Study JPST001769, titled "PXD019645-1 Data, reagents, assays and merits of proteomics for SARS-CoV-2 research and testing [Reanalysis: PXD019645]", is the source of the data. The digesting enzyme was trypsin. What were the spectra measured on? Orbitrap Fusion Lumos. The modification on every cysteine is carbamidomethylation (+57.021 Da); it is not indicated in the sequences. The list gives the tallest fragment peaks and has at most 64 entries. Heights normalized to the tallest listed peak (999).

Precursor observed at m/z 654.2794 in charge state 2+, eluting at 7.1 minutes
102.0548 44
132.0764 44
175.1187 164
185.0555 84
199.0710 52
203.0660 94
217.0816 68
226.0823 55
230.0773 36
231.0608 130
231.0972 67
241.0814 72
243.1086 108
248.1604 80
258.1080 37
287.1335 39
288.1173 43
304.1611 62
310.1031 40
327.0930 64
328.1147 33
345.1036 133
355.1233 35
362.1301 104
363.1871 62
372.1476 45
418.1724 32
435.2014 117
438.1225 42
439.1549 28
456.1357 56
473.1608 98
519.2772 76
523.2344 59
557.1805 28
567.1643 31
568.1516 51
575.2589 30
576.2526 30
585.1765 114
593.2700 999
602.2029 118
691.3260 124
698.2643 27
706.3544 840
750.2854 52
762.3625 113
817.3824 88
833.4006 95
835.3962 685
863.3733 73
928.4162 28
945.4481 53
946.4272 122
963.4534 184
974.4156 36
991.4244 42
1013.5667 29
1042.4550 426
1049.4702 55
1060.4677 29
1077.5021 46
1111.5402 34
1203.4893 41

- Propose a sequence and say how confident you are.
  * DDNQEIASMER - 99%

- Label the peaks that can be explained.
  102.0548 = Imm-E, 175.1187 = y(1), 203.0660 = a(2), 230.0773 = internal DN, 231.0608 = b(2), 243.1086 = internal NQ, 258.1080 = internal QE, 287.1335 = y(2)-NH3, 304.1611 = y(2), 327.0930 = b(3)-H2O, 345.1036 = b(3), 372.1476 = internal NQE, 418.1724 = y(3)-NH3, 435.2014 = y(3), 456.1357 = b(4)-NH3, 473.1608 = b(4), 575.2589 = y(5)-H2O, 585.1765 = b(5)-NH3, 593.2700 = y(5), 602.2029 = b(5), 698.2643 = b(6)-NH3, 706.3544 = y(6), 817.3824 = y(7)-H2O, 835.3962 = y(7), 945.4481 = y(8)-H2O, 946.4272 = y(8)-NH3, 963.4534 = y(8), 1060.4677 = y(9)-NH3, 1077.5021 = y(9)

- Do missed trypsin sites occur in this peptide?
  None were missed.

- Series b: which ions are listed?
  b2, b3, b4 and b5.